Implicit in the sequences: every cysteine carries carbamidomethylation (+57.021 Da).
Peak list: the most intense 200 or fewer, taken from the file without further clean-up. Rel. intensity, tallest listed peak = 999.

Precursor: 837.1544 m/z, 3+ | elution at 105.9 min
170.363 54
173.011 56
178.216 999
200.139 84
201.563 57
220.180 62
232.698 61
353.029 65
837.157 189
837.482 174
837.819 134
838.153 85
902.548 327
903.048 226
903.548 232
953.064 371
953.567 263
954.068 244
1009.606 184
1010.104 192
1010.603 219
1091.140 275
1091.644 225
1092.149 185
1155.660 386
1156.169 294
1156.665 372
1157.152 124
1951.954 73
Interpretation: AKEYITPFIRPVMQALLHIIR, high
Monoisotopic mass: 2508.4403 Da; Error: +0.4 ppm; Cleavages seen: 5 of 20; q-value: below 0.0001; Stretches of unproven order: A1-K2, P7-R21
Assigned peaks:
200.139  b2
837.157  p^3
902.548  y15^2
903.048  y15^2 13C
903.548  y15^2 13C2
953.064  y16^2
953.567  y16^2 13C
954.068  y16^2 13C2
1009.606  y17^2
1010.104  y17^2 13C
1010.603  y17^2 13C2
1091.140  y18^2
1091.644  y18^2 13C
1092.149  y18^2 13C2
1155.660  y19^2
1156.169  y19^2 13C
1156.665  y19^2 13C2

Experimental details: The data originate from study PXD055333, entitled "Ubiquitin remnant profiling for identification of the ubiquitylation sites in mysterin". The sample was sourced from Homo sapiens. Sample details: strain: HEK293T; material: cells; genotype: mysterin RING finger and RZ finger mutant (H4014N/H4509A) overexpression; extract: K-ε-GG ubiquitin remnant peptide enrichment. Protein cleavage by trypsin. Instrument used: Orbitrap Fusion Lumos. Fragmentation used: HCD.